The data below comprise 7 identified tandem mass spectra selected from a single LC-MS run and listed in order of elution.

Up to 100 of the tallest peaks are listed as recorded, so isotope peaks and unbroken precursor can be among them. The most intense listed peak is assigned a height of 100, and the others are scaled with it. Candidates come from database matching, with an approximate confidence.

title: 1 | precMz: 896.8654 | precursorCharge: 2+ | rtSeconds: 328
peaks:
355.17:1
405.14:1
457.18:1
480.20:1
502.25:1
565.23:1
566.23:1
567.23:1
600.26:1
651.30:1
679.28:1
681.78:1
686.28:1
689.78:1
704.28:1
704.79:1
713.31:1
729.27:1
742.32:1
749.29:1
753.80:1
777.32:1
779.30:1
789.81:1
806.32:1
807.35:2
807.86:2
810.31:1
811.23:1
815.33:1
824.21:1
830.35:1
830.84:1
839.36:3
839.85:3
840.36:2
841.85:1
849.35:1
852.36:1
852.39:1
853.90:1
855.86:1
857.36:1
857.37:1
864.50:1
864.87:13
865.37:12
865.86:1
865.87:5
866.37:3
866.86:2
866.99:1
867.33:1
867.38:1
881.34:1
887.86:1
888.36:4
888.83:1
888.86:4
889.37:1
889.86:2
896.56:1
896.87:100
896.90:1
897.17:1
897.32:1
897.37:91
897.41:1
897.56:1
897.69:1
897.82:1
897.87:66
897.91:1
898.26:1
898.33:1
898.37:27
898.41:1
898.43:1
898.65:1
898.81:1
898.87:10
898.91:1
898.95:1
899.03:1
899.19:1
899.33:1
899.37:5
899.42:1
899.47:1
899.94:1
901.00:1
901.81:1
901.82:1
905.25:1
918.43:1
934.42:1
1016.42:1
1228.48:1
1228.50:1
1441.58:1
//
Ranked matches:
#1 DGVC(+57.02)YHQRPDENM(+15.99)R (90%)
Modifications: carbamidomethylation on C4 and oxidation on M13
Precursor neutral mass: 1791.716 Da
Explained peaks:
565.23: y(4)
679.28: b(11)++
713.31: y(6)-CH4SO
777.32: y(6)
807.35: y(13)-CH4SO++
807.86: y(13)-CH4SO++ iso1
830.35: y(13)-H2O++
839.36: y(13)++
839.85: y(13)++ iso1
840.36: y(13)++ iso2
864.87: precursor-CH4SO++
865.37: precursor-CH4SO++ iso1
865.87: precursor-CH4SO++ iso2
866.37: precursor-CH4SO++ iso3
887.86: precursor-H2O++
888.36: precursor-NH3++
888.86: precursor-NH3++ iso1
889.37: precursor-NH3++ iso2
896.87: precursor++
1016.42: b(8)
1228.50: b(10)

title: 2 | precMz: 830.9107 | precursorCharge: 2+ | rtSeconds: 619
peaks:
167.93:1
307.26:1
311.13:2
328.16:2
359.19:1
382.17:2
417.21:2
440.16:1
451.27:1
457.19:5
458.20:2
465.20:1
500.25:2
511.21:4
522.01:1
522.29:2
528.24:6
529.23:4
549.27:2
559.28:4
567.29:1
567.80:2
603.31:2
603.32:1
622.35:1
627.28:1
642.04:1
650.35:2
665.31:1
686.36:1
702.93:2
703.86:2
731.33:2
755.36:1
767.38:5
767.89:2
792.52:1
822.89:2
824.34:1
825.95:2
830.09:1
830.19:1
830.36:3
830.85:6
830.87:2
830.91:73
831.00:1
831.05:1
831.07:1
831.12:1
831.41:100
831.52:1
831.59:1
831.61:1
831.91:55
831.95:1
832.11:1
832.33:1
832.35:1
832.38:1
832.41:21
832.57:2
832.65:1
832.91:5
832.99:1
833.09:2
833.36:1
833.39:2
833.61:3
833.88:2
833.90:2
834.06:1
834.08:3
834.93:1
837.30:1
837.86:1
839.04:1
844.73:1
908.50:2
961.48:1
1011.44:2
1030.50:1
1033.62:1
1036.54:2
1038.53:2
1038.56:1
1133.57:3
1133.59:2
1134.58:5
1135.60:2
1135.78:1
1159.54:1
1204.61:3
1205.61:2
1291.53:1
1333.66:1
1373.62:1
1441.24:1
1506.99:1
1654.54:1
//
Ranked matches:
#1 GAQAEAPEKEQAYLR (99%)
Modifications: none
Precursor neutral mass: 1659.807 Da
Explained peaks:
311.13: b(4)-NH3
328.16: b(4)
451.27: y(3)
457.19: b(5)
511.21: b(6)-NH3
522.29: y(4)
528.24: b(6)
567.29: y(9)++
650.35: y(5)
830.91: precursor++
1036.54: y(8)
1133.59: y(9)
1204.61: y(10)
1205.61: y(10) iso1
1333.66: y(11)
1373.62: b(13)

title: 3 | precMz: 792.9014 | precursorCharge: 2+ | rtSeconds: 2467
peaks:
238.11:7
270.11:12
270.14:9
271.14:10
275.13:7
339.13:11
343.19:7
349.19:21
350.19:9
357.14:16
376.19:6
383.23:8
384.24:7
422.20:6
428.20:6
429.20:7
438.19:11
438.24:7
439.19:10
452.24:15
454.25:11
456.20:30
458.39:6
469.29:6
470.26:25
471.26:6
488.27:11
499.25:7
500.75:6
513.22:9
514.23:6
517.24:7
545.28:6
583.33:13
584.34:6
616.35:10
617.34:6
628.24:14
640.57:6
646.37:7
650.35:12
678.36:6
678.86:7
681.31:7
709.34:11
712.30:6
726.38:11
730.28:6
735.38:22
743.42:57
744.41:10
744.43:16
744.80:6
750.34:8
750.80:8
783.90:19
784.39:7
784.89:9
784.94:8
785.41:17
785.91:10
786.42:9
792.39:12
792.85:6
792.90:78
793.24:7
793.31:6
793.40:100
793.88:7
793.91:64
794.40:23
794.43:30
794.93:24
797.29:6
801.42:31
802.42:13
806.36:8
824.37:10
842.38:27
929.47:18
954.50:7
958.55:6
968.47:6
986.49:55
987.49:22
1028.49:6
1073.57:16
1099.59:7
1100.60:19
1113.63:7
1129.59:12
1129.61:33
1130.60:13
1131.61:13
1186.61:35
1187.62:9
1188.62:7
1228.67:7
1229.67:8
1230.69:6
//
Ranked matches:
#1 DPGSVGDTIPSAELVK (90%)
Modifications: none
Precursor neutral mass: 1583.788 Da
Explained peaks:
270.11: b(3)
339.13: b(4)-H2O
357.14: b(4)
438.19: b(5)-H2O
456.20: b(5)
513.22: b(6)
646.37: y(6)
726.38: y(15)-H2O++
735.38: y(15)++
743.42: y(7)
744.43: y(7) iso1
783.90: precursor-H2O++
784.39: precursor-NH3++
784.89: precursor-NH3++ iso1
792.90: precursor++
793.40: precursor++ iso1
824.37: b(9)-H2O
842.38: b(9)
1129.59: y(11)
1228.67: y(12)
1229.67: y(12) iso1

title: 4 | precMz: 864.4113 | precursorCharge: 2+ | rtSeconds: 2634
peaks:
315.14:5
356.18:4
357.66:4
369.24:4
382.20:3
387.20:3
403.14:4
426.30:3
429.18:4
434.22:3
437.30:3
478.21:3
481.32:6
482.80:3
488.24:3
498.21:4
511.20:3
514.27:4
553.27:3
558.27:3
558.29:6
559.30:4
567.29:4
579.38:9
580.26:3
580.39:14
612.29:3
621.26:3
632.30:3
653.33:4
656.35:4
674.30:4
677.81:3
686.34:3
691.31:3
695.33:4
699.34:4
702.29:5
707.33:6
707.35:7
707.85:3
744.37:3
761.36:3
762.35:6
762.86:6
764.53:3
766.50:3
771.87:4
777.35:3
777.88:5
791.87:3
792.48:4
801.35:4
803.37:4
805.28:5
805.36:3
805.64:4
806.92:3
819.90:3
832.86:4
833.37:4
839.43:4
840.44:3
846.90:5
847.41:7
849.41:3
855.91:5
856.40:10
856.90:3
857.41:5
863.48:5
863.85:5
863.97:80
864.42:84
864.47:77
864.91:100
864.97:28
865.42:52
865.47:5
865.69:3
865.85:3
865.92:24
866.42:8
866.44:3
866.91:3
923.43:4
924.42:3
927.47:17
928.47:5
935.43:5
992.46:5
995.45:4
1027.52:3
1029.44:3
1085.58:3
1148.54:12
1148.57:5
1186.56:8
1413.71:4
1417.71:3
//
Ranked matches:
#1 WQNLC(+57.02)VGDVVC(+57.02)LHK (90%)
Modifications: carbamidomethylation on C5 and carbamidomethylation on C11
Precursor neutral mass: 1726.808 Da
Explained peaks:
315.14: b(2)
429.18: b(3)
656.35: y(5)
674.30: a(5)
702.29: b(5)
707.35: y(12)++
707.85: y(12)++ iso1
762.86: y(13)-NH3++
801.35: b(6)
855.91: precursor-NH3++
864.42: precursor++
864.91: precursor++ iso1
865.42: precursor++ iso2
927.47: y(8)
928.47: y(8) iso1
1186.56: y(10)
1413.71: y(12)

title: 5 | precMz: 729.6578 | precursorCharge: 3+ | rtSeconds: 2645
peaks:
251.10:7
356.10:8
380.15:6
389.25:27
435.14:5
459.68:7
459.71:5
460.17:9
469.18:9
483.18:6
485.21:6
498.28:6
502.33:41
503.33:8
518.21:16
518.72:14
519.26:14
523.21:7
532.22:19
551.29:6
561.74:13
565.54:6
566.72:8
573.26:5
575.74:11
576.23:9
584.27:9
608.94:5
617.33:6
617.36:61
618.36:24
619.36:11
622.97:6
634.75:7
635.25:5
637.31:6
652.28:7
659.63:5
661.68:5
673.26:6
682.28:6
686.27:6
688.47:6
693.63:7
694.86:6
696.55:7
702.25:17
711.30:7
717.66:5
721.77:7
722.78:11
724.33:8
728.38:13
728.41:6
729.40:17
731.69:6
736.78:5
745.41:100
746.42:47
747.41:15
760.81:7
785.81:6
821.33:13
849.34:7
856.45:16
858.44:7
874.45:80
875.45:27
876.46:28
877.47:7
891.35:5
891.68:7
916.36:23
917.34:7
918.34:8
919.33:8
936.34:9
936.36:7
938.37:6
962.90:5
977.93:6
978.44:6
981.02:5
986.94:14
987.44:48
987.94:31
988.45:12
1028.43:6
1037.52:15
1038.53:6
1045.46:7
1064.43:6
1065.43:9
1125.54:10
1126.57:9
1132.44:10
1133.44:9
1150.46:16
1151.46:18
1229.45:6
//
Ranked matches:
#1 VDPYHSC(+57.02)GFSYEQDLTLR (99%)
Modifications: carbamidomethylation on C7
Precursor neutral mass: 2185.952 Da
Explained peaks:
251.10: SY internal
389.25: y(3)
485.21: PYHS internal
502.33: y(4)
519.26: y(8)++
523.21: b(9)-H2O++
532.22: b(9)++
566.72: b(10)-H2O++
575.74: b(10)++
617.36: y(5)
618.36: y(5) iso1
619.36: y(5) iso2
745.41: y(6)
746.42: y(6) iso1
747.41: y(6) iso2
785.81: b(13)++
856.45: y(7)-H2O
874.45: y(7)
875.45: y(7) iso1
876.46: y(7) iso2
877.47: y(7) iso3
891.35: b(15)-NH3++
916.36: b(8)
977.93: y(16)-H2O++
978.44: y(16)-H2O++ iso1
986.94: y(16)++
1037.52: y(8)
1038.53: y(8) iso1
1132.44: b(10)-H2O
1133.44: b(10)-H2O iso1
1150.46: b(10)
1151.46: b(10) iso1

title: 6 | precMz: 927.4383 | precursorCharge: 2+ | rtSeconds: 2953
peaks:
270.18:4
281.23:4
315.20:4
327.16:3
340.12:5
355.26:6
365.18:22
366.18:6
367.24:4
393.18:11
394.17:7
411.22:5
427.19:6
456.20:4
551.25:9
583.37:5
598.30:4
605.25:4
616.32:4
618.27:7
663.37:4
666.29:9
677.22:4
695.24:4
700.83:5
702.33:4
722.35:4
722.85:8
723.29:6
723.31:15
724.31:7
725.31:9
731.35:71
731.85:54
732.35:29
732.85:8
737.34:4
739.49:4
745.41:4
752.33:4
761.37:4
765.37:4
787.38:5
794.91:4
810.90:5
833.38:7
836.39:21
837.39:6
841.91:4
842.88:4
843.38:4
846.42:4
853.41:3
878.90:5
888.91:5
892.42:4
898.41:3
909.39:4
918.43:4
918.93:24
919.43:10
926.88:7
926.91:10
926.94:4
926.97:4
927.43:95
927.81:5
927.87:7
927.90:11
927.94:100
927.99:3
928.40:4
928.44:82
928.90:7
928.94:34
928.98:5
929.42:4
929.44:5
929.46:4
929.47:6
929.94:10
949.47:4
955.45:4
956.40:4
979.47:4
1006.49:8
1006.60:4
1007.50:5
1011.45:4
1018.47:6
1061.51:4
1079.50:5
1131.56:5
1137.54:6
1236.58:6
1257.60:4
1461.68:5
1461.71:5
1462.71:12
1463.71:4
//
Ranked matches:
#1 ATGYPQTEGLLGDC(+57.02)MLK (90%)
Modifications: carbamidomethylation on C14
Precursor neutral mass: 1852.862 Da
Explained peaks:
365.18: a(4)
366.18: a(4) iso1
393.18: b(4)
551.25: y(4)
618.27: b(6)
666.29: y(5)
722.35: y(13)-H2O++
722.85: y(13)-NH3++
723.31: y(6)
724.31: y(6) iso1
731.35: y(13)++
731.85: y(13)++ iso1
732.35: y(13)++ iso2
732.85: y(13)++ iso3
836.39: y(7)
837.39: y(7) iso1
918.43: precursor-H2O++
918.93: precursor-NH3++
927.43: precursor++
949.47: y(8)
1006.49: y(9)
1007.50: y(9) iso1
1018.47: b(10)
1131.56: b(11)
1236.58: y(11)
1461.71: y(13)

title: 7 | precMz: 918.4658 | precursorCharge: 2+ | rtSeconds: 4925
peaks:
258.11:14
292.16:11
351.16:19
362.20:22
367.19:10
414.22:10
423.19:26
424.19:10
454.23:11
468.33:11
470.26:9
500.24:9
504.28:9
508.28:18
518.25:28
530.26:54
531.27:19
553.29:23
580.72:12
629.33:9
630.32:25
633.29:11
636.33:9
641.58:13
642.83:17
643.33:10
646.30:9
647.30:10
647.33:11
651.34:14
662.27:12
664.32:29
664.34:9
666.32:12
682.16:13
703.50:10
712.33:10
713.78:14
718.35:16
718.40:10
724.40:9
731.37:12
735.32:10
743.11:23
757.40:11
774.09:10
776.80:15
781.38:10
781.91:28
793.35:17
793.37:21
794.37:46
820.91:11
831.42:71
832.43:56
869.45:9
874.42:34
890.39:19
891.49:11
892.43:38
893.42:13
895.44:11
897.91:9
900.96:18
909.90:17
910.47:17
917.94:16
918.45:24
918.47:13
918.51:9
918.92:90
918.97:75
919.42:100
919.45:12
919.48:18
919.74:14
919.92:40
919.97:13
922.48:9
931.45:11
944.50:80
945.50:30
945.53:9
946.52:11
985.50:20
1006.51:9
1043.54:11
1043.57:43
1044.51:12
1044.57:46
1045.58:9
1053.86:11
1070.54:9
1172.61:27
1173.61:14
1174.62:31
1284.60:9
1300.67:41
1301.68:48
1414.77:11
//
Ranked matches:
#1 SSTFLQEVITTVYGYK (99%)
Modifications: none
Precursor neutral mass: 1834.917 Da
Explained peaks:
258.11: b(3)-H2O
367.19: y(3)
423.19: b(4)
424.19: b(4) iso1
470.26: LQEV internal
518.25: b(5)-H2O
530.26: y(4)
531.27: y(4) iso1
629.33: y(5)
636.33: a(6)
647.30: b(6)-NH3
664.34: b(6)
793.37: b(7)
831.42: y(7)
832.43: y(7) iso1
874.42: b(8)-H2O
892.43: b(8)
918.47: precursor++
944.50: y(8)
945.50: y(8) iso1
1043.57: y(9)
1044.57: y(9) iso1
1172.61: y(10)
1173.61: y(10) iso1
1300.67: y(11)
1301.68: y(11) iso1

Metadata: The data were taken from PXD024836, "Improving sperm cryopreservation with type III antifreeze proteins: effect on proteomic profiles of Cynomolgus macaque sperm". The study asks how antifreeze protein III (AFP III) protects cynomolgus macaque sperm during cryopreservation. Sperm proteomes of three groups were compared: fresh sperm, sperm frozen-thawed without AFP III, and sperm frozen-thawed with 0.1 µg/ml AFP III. Experimental condition: organism: Macaca fascicularis; material: sperm. Digestion protease: trypsin. Instrument: timsTOF Pro.